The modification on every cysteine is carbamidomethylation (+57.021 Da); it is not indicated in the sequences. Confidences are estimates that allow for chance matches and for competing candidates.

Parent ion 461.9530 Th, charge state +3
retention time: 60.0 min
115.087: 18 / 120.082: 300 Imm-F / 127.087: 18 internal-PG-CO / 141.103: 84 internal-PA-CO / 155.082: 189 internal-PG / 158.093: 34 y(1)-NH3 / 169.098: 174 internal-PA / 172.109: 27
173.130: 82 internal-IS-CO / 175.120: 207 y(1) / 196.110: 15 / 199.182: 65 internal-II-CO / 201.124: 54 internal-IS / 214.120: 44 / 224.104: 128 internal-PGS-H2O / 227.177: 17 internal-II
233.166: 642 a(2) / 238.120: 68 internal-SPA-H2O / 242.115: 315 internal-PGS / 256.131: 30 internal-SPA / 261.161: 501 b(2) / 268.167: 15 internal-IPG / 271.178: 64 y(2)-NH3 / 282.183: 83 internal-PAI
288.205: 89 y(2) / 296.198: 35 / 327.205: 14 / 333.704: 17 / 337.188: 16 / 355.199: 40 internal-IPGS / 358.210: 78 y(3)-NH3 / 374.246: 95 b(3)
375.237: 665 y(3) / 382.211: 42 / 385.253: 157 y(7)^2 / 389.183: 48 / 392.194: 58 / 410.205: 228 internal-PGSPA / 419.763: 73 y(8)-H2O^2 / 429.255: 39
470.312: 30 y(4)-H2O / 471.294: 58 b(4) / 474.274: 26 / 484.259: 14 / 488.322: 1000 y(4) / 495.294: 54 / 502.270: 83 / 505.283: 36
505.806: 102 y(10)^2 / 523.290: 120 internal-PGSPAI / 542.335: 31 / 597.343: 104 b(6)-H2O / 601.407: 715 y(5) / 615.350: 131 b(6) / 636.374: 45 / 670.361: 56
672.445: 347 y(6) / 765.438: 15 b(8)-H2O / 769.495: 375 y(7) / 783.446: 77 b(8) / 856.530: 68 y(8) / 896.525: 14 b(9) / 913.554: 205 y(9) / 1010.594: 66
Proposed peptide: FIIPGSPAIISIR (0.99)
Error: +6.2 ppm | Measured neutral mass: 1382.837 Da | Residues whose order the peaks leave open: F1-I2

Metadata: Organism of origin: Homo sapiens. The proteins were cleaved with trypsin. MS/MS fragmentation: HCD.